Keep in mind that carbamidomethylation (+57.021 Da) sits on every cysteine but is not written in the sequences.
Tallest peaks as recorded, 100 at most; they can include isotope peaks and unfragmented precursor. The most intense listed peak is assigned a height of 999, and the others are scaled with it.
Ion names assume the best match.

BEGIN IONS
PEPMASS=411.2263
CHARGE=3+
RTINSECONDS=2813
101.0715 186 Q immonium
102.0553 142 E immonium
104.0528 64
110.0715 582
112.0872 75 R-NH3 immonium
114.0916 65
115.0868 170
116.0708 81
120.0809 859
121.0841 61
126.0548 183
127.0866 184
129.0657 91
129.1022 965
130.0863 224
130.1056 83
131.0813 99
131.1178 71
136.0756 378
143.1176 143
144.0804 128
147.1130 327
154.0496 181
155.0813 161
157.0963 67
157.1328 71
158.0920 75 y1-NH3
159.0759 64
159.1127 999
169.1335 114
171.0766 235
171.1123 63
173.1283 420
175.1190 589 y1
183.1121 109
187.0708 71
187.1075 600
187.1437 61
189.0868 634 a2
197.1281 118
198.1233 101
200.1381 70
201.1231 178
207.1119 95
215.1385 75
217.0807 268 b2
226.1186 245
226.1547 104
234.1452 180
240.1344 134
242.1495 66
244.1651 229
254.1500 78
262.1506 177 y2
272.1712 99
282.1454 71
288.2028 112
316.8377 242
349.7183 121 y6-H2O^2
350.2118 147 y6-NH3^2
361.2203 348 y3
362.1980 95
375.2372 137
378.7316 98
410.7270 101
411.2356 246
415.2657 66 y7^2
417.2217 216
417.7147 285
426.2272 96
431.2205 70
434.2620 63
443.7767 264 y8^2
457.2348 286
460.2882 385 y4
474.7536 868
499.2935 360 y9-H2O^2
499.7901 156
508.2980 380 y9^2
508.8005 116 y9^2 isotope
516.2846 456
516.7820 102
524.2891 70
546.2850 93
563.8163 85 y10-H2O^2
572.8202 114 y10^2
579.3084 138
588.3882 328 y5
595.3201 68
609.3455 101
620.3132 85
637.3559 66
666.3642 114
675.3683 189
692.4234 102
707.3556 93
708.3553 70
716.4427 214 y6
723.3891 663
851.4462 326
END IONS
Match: SEEGLQKVVSR [confident, 99%]
Precursor mass error: +0.2 ppm
Explained intensity: 25%
Backbone bonds with an ion: 10 of 10
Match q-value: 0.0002
Observed mass: 1230.657 Da
Order taken from the database: none
Further peaks fit a co-eluting peptide: SVVPQGGPHSLR/3 at m/z 411.89, with b2 187.1075, y2 288.2028, y3 375.2372, y5 609.3455, y6 666.3642, y7 723.3891, y8 851.4462

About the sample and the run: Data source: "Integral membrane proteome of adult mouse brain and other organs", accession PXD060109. The sample was taken from Mus musculus. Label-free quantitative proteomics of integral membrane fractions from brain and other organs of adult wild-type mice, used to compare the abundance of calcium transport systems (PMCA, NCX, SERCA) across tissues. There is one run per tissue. The sample: genotype: wild type; material: lung; extract: integral membrane fraction (carbonate-extracted); time: adult. enzyme=trypsin.